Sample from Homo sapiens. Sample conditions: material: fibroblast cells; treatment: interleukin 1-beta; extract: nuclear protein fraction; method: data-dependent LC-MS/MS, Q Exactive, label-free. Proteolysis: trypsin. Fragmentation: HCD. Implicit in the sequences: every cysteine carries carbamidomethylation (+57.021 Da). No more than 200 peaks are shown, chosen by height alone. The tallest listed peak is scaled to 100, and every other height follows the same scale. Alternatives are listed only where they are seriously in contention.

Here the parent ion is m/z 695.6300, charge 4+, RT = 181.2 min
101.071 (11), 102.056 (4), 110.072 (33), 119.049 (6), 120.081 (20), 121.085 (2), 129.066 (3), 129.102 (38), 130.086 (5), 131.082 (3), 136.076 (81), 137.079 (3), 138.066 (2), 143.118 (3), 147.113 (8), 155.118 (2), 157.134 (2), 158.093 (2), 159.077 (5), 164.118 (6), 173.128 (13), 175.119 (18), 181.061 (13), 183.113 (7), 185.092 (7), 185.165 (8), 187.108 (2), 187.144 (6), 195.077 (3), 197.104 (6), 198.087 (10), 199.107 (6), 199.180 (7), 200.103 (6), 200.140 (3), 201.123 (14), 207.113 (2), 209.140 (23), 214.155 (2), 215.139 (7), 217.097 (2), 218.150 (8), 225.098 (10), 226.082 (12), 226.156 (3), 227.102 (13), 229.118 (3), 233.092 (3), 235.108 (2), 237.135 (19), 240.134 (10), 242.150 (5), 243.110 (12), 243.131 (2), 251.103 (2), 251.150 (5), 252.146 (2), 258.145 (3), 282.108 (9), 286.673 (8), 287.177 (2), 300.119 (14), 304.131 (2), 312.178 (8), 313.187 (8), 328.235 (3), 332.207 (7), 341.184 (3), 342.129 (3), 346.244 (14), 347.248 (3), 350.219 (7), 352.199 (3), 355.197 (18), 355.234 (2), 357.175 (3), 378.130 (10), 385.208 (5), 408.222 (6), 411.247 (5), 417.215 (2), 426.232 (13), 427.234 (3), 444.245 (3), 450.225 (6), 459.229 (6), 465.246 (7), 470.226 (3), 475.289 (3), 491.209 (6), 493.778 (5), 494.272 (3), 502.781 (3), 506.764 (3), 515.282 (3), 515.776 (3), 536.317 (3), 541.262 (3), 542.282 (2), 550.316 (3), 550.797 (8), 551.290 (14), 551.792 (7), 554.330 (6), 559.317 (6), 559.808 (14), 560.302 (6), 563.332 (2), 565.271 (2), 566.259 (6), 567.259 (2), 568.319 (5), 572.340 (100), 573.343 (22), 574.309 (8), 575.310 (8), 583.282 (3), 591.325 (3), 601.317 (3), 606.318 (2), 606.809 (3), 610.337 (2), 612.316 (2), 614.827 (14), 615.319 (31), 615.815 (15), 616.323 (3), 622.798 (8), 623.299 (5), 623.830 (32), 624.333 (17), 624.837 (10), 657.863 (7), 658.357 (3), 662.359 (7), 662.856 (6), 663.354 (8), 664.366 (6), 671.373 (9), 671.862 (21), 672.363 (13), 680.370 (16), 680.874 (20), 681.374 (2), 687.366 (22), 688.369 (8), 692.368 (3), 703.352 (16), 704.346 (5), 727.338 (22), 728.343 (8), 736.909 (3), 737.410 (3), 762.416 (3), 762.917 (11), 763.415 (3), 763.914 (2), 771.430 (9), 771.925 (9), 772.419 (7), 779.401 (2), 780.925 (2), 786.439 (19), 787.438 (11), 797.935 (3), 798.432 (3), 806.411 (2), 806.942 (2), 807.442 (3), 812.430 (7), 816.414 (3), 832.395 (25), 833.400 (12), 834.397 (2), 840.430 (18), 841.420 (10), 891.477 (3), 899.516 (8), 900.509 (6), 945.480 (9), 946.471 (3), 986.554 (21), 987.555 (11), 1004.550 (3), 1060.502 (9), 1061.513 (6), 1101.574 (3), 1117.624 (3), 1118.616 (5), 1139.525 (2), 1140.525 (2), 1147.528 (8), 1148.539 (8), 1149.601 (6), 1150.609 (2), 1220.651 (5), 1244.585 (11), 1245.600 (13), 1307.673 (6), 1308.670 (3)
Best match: QNPKDIHTLAQLISAYSLVDPEKAK
Certainty: 99%
Modified residues: none | Monoisotopic mass: 2778.4916 Da | Error: -0.3 ppm | Intensity explained: 60% | Cleavages seen: 19 of 24 | Species: Homo sapiens | Observed mass: 2778.491 Da
Ions assigned:
a1	101.071
imm. E	102.056
imm. H	110.072
y1-18	129.102
y1-17	130.086
internal SA-28	131.082
imm. Y	136.076
imm. Y M+1	137.079
y1	147.113
internal SA	159.077
internal TL-28	187.144
internal PE-28	199.107
internal AQ	200.103
y2-18	200.140
y2-17	201.123
internal AY-28	207.113
internal QL-28	214.155
internal TL	215.139
y2	218.150
b2-18	225.098
b2-17	226.082
internal PK	226.156
internal PE	227.102
internal DI	229.118
internal YS-18	233.092
internal AY	235.108
internal EK-18	240.134
internal QL	242.150
b2	243.110
internal YS	251.103
internal IH	251.150
internal EK	258.145
y5(2+)	286.673
y5(2+) M+1	287.177
internal LAQ	313.187
y3-18	328.235
internal PKD	341.184
internal DPE	342.129
y3	346.244
y3 M+1	347.248
internal IHT	352.199
internal PEK	355.197
internal QLI	355.234
y7-17(2+)	385.208
b7(2+)	417.215
internal PEKA	426.232
internal PEKA M+1	427.234
b8-17(2+)	459.229
internal DPEK	470.226
y4	475.289
y9(2+)	493.778
internal KDIH	494.272
b9-18(2+)	515.282
b9-17(2+)	515.776
b10-18(2+)	550.797
b10-17(2+)	551.290
b10-17(2+) M+1	551.792
y5-18	554.330
b10(2+)	559.808
b5-18	565.271
b5-17	566.259
b5-17 M+1	567.259
y5	572.340
y5 M+1	573.343
y10(2+)	575.310
b5	583.282
internal PKDIH	591.325
b11-18(2+)	614.827
b11-17(2+)	615.319
b11-17(2+) M+1	615.815
b11(2+)	623.830
b11(2+) M+1	624.333
b11(2+) M+2	624.837
b12-18(2+)	671.373
b12-17(2+)	671.862
b12-17(2+) M+1	672.363
b12(2+)	680.370
b12(2+) M+1	680.874
b12(2+) M+2	681.374
y6	687.366
y6 M+1	688.369
internal PKDIHT	692.368
b13(2+)	736.909
b13(2+) M+1	737.410
y21(3+)	771.430
y7	786.439
y7 M+1	787.438
b15-18(2+)	806.942
b15-17(2+)	807.442
y8	899.516
y9	986.554
y9 M+1	987.555
b10-17	1101.574
y10	1149.601
y10 M+1	1150.609
y11	1220.651
y12	1307.673
y12 M+1	1308.670